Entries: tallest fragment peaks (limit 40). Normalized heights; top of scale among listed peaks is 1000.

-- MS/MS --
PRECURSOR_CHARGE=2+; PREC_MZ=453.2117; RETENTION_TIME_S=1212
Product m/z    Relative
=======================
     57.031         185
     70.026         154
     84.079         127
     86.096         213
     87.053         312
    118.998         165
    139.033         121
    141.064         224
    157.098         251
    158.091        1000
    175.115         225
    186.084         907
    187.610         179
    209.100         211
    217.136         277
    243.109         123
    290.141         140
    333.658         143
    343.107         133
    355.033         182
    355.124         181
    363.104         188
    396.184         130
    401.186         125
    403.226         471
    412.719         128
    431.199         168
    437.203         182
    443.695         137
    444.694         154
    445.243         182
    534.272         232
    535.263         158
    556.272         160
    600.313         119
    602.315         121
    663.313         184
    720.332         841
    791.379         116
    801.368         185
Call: NAGEMLDR (confidence 99%)
Molecular formula: C35H60N12O14S
Precursor mass error: +1.7 ppm
Intensity explained: 50%
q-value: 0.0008
Protein: ATP synthase subunit gamma, mitochondrial (L484_007110, W9RZL6)
Residues the ladder does not order: D7-R8
Peak assignments:
86.096,imm(L/I)
158.091,a2
186.084,b2
243.109,b3
290.141,y2
355.124,b4-NH3
396.184,y7(2+)
403.226,y3
444.694,p-NH3(2+)
534.272,y4
663.313,y5
720.332,y6
791.379,y7

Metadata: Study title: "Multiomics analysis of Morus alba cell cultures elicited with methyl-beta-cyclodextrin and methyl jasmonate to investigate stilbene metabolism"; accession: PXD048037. Organism(s): Morus alba. The sample: material: suspension culture cells; extract: total protein, phenol extraction, tryptic digest. Cleaved with trypsin. The mass spectrometer used was 6550 iFunnel Q-TOF LC/MS, with CID as the fragmentation method.